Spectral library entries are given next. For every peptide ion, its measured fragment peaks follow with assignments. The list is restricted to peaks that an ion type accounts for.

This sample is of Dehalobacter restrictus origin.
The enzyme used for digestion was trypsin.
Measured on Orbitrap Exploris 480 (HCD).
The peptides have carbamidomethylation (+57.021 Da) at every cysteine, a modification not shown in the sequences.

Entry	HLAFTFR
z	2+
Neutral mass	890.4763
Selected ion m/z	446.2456
m/z          height       label
110.071      100          imm H
641.340      73           y5+
754.424      47           y6+
223.156      46           a2+
251.151      30           b2+
175.119      13           y1+
570.304      11           b5+
120.081      10           imm F
304.177      7            b3-H2O+
305.161      7            y2-NH3+
406.208      5            y3-NH3+
158.092      4            y1-NH3+
322.187      4            b3+
423.236      3            y3+
249.123      3            FT internal
320.160      3            AFT internal
221.128      2            FT-CO internal
219.113      2            AF internal
553.279      2            y4-NH3+
552.292      2            b5-H2O+
624.316      2            y5-NH3+
737.402      2            y6-NH3+
302.151      2            AFT-H2O internal
112.087      2            imm R-NH3
//
ID confidence: confident

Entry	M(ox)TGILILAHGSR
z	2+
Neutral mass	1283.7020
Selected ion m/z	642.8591
m/z          height       label
866.522      100          y8+
753.436      82           y7+
640.353      77           y6+
175.119      71           y1+
249.091      63           b2+
1036.627     47           y10+
527.269      46           y5+
110.071      42           imm H
391.201      28           a4+
456.231      23           y4+
419.197      22           b4+
306.112      20           b3+
979.604      20           y9+
319.173      14           y3+
221.095      14           a2+
141.066      13           TG-H2O internal
1137.678     11           y11+
227.176      10           IL internal
532.280      10           b5+
185.092      10           b2-CH4SO+
143.118      9            GI-CO internal
158.093      8            y1-NH3+
199.181      8            IL-CO internal
288.101      7            b3-H2O+
171.113      6            GI internal
401.185      6            b4-H2O+
254.150      6            TGI-H2O internal
468.281      5            b5-CH4SO+
159.076      5            TG internal
610.858      5            precursor-CH4SO++
284.197      5            GIL internal
272.161      5            TGI internal
112.087      5            imm R-NH3
504.284      5            a5+
355.197      5            b4-CH4SO+
//
ID confidence: confident